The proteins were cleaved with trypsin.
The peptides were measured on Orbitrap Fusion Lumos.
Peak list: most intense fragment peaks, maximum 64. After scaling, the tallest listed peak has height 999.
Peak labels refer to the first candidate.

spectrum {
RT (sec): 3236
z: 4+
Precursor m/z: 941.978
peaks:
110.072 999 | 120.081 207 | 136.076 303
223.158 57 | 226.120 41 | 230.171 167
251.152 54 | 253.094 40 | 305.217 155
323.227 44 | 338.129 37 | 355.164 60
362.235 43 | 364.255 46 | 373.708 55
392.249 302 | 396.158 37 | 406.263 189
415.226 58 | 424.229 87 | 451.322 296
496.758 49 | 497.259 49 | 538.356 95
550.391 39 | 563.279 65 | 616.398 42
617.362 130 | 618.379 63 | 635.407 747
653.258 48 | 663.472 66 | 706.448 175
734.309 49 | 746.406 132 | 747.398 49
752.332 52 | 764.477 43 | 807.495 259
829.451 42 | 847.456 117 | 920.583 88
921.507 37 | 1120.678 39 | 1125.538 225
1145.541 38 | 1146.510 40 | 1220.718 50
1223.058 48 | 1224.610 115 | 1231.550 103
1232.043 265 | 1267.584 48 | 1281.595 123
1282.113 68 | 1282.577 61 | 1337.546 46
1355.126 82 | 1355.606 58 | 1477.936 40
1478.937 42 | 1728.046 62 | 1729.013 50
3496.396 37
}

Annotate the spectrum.
110.07,H immonium
120.08,F immonium
136.08,Y immonium
223.16,int(HL-CO)
226.12,int(PQ)
251.15,int(HL)
253.09,int(DH)
305.22,cleaved tag
355.16,int(PQE)
364.26,a1
392.25,b1
451.32,y1
538.36,y2
617.36,b3
618.38,y3-NH3
635.41,y3
706.45,y4
734.31,int(PQETYD)
746.41,b4
807.50,y5
829.45,b5-H2O
847.46,b5
920.58,y6
1125.54,b7
1145.54,b16^2
1224.61,b8
1231.55,b18^2
1232.04,b18^2+i

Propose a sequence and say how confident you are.
[TMTpro]-SPQETYDVYC[Carbamidomethyl]YVDHLDGDVFHITAPSK[TMTpro], good, 90%

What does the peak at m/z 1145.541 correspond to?
The peak at m/z 1145.541 is assigned to b16^2, which represents the first 16 residues (SPQETYDVYCYVDHLD), charge 2+.

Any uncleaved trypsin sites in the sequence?
Zero.

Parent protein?
Versican core protein (Vcan, Q62059), residues 234 to 260.

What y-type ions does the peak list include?
y1, y2, y3, y4, y5 and y6.